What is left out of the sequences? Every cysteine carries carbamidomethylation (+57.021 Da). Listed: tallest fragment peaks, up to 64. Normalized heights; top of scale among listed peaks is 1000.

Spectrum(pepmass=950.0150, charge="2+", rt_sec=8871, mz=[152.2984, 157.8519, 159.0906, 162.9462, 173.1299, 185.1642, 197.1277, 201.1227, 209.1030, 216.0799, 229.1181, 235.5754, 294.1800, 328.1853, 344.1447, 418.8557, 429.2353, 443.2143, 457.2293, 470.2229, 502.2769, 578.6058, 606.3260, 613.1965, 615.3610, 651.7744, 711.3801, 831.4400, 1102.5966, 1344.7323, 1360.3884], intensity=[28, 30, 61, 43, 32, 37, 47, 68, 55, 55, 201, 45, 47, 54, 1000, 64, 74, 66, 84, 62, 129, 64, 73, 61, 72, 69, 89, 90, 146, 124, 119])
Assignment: IDDLVGALSALSELHAFK
Conf.: high
PTMs: none | Chemical formula: C86H139N21O27 | Calculated mass: 1898.0149 Da | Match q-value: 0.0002 | Precursor neutral mass: 1898.015 Da | Order not fixed by the main ion series: I1-D2, V5-L8, S9-L11, S12-E13, H15-A16, F17-K18
Fragment matches:
a2	201.1227
int(HA)	209.1030
b2	229.1181
y2	294.1800
int(DLV)	328.1853
b3	344.1447
a4	429.2353
int(DDLV)	443.2143
b4	457.2293
y4	502.2769
y5	615.3610
y7	831.4400
y10	1102.5966

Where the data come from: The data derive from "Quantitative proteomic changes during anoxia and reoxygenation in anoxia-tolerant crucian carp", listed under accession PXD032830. Enzyme used for proteolysis: trypsin. Acquired on Q Exactive.